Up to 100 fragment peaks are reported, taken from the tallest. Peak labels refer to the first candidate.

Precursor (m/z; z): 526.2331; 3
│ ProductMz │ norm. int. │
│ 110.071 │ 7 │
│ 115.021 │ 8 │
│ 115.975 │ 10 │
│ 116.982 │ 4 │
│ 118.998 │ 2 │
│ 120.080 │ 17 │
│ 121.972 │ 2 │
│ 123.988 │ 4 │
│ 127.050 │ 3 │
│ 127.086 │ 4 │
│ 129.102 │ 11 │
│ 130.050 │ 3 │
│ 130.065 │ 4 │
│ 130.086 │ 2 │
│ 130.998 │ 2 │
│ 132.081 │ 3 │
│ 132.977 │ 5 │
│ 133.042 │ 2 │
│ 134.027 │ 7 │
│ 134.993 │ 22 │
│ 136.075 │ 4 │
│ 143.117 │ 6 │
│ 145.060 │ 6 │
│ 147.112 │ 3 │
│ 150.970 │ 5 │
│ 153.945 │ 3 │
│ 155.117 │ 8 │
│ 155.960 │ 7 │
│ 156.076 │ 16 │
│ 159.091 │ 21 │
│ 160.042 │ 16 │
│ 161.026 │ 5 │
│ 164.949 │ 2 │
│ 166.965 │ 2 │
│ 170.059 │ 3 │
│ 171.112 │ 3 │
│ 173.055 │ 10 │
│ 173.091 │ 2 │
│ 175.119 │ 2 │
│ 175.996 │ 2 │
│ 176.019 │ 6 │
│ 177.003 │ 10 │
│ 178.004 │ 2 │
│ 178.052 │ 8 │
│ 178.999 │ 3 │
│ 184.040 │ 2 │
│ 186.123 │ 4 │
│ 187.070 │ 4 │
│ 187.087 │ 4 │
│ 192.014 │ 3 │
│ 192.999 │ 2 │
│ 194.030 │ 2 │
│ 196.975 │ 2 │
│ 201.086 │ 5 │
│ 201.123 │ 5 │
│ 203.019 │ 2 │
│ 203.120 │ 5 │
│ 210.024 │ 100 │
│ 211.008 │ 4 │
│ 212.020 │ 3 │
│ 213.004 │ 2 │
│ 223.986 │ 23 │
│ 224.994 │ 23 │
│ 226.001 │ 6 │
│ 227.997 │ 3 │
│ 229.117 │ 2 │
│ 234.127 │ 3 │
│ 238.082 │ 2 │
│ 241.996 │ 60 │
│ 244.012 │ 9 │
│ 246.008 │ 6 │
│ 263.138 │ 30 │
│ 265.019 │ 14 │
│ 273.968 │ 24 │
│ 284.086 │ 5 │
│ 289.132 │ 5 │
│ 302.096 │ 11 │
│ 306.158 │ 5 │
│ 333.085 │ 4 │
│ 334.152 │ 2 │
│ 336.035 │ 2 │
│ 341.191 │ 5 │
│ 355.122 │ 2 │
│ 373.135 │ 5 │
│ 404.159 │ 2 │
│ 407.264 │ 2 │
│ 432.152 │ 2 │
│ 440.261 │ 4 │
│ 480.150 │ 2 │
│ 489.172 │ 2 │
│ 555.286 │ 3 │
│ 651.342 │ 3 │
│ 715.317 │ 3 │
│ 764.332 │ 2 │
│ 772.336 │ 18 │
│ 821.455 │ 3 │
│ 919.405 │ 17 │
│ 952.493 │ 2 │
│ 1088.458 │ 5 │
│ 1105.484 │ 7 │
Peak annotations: y1 (156.076), y3 (341.191), y4 (440.261), y5 (555.286), y6 (715.317), y7 (772.336), y8 (919.405), y9 (1105.484), b2 (173.055), b3 (302.096), b4 (373.135), y9-NH3 (1088.458), b3-H2O (284.086), b4-H2O (355.122), a2 (145.060), internal-GC[Carbamidomethyl]D (333.085), internal-GC[Carbamidomethyl]DV (432.152), internal-FGC[Carbamidomethyl]D (480.150), imm(H) (110.071), imm(F) (120.080), imm(C(cam)) (133.042), imm(W) (159.091)
Peptide matches:
#1 DGEAVWFGC[Carbamidomethyl]DVGKH, 99%
Calculated mass: 1575.6776 Da
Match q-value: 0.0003
From protein: Bleomycin hydrolase (BLMH, Q13867)
Location: 318-331
Peptide ends: one end was not made by the enzyme

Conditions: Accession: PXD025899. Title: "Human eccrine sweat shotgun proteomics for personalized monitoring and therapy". Sampled organism(s): Homo sapiens. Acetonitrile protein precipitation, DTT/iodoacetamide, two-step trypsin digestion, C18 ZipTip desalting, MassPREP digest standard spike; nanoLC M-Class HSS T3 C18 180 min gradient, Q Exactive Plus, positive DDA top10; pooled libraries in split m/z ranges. The protease used was trypsin. MS instrument: Q Exactive Plus. These are deconvoluted peaks, so an ion of higher charge, the precursor included, can appear at its 1+ m/z.